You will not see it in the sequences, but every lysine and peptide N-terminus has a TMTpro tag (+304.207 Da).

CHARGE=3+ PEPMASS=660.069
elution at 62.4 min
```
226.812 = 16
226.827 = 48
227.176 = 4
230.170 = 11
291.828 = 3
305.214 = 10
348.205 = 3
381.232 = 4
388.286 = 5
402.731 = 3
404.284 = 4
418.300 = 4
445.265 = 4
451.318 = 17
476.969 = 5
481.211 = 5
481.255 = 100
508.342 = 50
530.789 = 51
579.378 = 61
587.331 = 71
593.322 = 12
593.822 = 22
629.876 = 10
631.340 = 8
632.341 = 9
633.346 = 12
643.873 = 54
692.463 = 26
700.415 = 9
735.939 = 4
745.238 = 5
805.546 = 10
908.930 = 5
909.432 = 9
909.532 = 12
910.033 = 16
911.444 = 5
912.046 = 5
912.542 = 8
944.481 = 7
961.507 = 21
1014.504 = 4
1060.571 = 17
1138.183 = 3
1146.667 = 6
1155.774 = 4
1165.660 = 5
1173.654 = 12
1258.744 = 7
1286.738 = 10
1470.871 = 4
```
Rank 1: RAQEGDVILIAGK
Reliability: 99%
Next best: nothing close
Elemental formula: C75[13C]14H154N20[15N]4O25 | Theoretical neutral mass: 1977.1868 Da | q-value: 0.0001 | Stretches of unproven order: R1-D6
Ion assignments:
```
226.812 = 16 (unknown)
226.827 = 48 (unknown)
227.176 = 4 (int IL)
230.170 = 11 (unknown)
291.828 = 3 (unknown)
305.214 = 10 (whole tag)
348.205 = 3 (unknown)
381.232 = 4 (unknown)
388.286 = 5 (unknown)
402.731 = 3 (unknown)
404.284 = 4 (unknown)
418.300 = 4 (unknown)
445.265 = 4 (unknown)
451.318 = 17 (y1+)
476.969 = 5 (unknown)
481.211 = 5 (unknown)
481.255 = 100 (b6++)
508.342 = 50 (y2+)
530.789 = 51 (b7++)
579.378 = 61 (y3+)
587.331 = 71 (b8++)
593.322 = 12 (unknown)
593.822 = 22 (unknown)
629.876 = 10 (unknown)
631.340 = 8 (unknown)
632.341 = 9 (unknown)
633.346 = 12 (unknown)
643.873 = 54 (b9++)
692.463 = 26 (y4+)
700.415 = 9 (b10++)
735.939 = 4 (b11++)
745.238 = 5 (unknown)
805.546 = 10 (y5+)
908.930 = 5 (unknown)
909.432 = 9 (unknown)
909.532 = 12 (unknown)
910.033 = 16 (unknown)
911.444 = 5 (unknown)
912.046 = 5 (unknown)
912.542 = 8 (unknown)
944.481 = 7 (b6-NH3+)
961.507 = 21 (b6+)
1014.504 = 4 (unknown)
1060.571 = 17 (b7+)
1138.183 = 3 (unknown)
1146.667 = 6 (unknown)
1155.774 = 4 (unknown)
1165.660 = 5 (unknown)
1173.654 = 12 (b8+)
1258.744 = 7 (a9+)
1286.738 = 10 (b9+)
1470.871 = 4 (b11+)
```

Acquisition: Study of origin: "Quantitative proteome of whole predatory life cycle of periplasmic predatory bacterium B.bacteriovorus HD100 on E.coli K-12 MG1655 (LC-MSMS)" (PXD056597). The sample derives from Bdellovibrio bacteriovorus HD100. The study measures the proteome of the predatory bacterium Bdellovibrio bacteriovorus HD100 across its whole predatory life cycle on Escherichia coli K-12 MG1655 prey, sampling from 15 min to 7 h after mixing, plus attack-phase predator and prey-only controls. Each biological replicate (five in total) was TMTpro 18-plex labelled with a pooled reference, then fractionated at high pH before LC-MS/MS. Sample details: strain: HD100 and K-12 MG1655; material: cell pellet; genotype: wild type; medium: Ca/HEPES buffer. The digestion used trypsin. MS instrument: Orbitrap Fusion Lumos.